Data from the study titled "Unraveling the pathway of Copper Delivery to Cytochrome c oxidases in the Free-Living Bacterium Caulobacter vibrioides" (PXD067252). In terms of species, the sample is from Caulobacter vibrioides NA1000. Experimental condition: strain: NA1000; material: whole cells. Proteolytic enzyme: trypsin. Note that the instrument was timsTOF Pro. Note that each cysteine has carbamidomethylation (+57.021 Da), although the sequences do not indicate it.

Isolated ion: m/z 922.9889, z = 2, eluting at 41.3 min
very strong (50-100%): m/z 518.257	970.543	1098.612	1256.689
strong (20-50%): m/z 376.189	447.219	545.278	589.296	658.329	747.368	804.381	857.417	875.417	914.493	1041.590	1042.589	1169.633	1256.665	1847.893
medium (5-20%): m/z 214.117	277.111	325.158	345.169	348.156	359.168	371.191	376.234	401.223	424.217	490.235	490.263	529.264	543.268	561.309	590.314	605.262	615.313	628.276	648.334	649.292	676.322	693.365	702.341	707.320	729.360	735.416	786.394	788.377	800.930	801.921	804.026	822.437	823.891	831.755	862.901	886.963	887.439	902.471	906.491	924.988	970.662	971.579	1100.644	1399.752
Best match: VFEAAASAGAPLGAAWSIR
Confidence in the match: 99%
Mods: none
Neutral mass: 1843.963 Da
Stretches of unproven order: V1-E3, P11-A15, W16-R19
Peak identities: 561.309 [y4+], 970.543 [y9+], 1041.590 [y10+], 1098.612 [y11+], 1169.633 [y12+], 1256.665 [y13+], 376.189 [b3+], 447.219 [b4+], 518.257 [b5+], 589.296 [b6+], 676.322 [b7+], 747.368 [b8+], 804.381 [b9+], 875.417 [b10+], 615.313 [y5-NH3+], 729.360 [b8-H2O+], 857.417 [b10-H2O+], 490.263 [a5+], 648.334 [a7+], 214.117 [int(AAA)], 1042.589 [y10+ isotope]